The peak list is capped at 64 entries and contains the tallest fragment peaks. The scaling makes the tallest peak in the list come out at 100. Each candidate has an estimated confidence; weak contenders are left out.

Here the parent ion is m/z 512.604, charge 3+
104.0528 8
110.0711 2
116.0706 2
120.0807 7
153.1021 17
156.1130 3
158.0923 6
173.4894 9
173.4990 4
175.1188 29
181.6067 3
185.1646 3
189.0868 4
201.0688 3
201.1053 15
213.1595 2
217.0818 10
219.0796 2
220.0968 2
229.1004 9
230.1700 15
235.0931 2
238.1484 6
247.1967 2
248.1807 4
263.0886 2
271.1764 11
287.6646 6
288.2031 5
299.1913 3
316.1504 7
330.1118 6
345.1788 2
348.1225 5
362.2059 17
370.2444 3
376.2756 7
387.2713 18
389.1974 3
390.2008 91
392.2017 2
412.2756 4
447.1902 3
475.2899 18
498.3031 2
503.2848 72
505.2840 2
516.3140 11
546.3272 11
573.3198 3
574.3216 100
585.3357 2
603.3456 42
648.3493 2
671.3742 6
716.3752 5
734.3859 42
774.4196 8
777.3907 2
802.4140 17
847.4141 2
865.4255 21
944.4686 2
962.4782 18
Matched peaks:
- 175.1188: y1
- 288.2031: y2
- 387.2713: y3
- 516.3140: y4
- 603.3456: y5
- 734.3859: y6
- 865.4255: y7
- 962.4782: y8
- 345.1788: y9+++
- 390.2008: b1
- 503.2848: b2
- 574.3216: b3
- 671.3742: b4
- 802.4140: b5
- 158.0923: y1-NH3
- 271.1764: y2-NH3
- 370.2444: y3-NH3
- 498.3031: y4-H2O
- 585.3357: y5-H2O
- 716.3752: y6-H2O
- 847.4141: y7-H2O
- 944.4686: y8-H2O
- 362.2059: a1
- 475.2899: a2
- 546.3272: a3
- 774.4196: a5
- 185.1646: internal VL-CO
- 189.0868: internal SE-CO
- 201.0688: internal MS-H2O
- 201.1053: internal PM-CO
- 213.1595: internal VL
- 217.0818: internal SE
- 219.0796: internal MS
- 229.1004: internal PM
- 235.0931: internal MM-CO
- 263.0886: internal MM
- 316.1504: internal SEV
- 330.1118: internal MSE-H2O
- 348.1225: internal MSE
- 447.1902: internal MSEV
- 104.0528: M immonium
- 230.1700: cleaved tag
Peptide candidates:
* [TMT6plex]-C[Carbamidomethyl]LAPMMSEVLR: 99%
PTMs: a TMT 6/10/11-plex tag on the N-terminus and carbamidomethylation on C1 | Intensity explained: 87% | Bonds covered: 10 of 10 | Observed mass: 1534.790 Da

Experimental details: The sample derives from Sus scrofa domesticus. Sample details: strain: Large White; material: myocardial tissue. The proteins underwent trypsin digestion. The measurements used Orbitrap Fusion as the mass spectrometer and HCD for fragmentation.